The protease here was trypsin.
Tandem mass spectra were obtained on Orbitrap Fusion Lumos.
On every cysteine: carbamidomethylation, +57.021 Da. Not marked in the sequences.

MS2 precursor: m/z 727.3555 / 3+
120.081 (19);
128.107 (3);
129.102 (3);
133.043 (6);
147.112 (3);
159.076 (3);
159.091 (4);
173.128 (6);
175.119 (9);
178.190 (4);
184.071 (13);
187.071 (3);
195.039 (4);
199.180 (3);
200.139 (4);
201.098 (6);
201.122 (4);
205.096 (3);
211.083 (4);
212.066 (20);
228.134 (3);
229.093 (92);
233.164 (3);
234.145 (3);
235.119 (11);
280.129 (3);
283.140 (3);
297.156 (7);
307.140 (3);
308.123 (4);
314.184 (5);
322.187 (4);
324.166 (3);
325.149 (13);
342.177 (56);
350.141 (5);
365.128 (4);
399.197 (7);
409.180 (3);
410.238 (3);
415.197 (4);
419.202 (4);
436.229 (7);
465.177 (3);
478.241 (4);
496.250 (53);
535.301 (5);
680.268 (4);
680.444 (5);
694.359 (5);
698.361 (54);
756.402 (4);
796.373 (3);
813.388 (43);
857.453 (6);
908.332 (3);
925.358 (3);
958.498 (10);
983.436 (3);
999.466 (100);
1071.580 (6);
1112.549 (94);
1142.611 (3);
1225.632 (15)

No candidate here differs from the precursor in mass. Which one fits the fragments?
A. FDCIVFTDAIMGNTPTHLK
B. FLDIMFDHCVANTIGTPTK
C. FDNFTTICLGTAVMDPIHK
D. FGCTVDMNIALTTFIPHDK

Candidate D: FGCTVDMNIALTTFIPHDK.

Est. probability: 99%
Fragment ions: y_4 at 496.250 | F immonium at 120.081 | y_8 at 958.498 | y_3 at 399.197 | y_7 at 857.453 | y_9 at 1071.580 | C(cam) immonium at 133.043 | y_4-H2O at 478.241 | y_6 at 756.402 | b_6 at 680.268 | b_3 at 365.128 | y_10 at 1142.611 | y_1-H2O at 129.102 | b_2 at 205.096 | b_8 at 925.358 | b_8-NH3 at 908.332 | y_1 at 147.112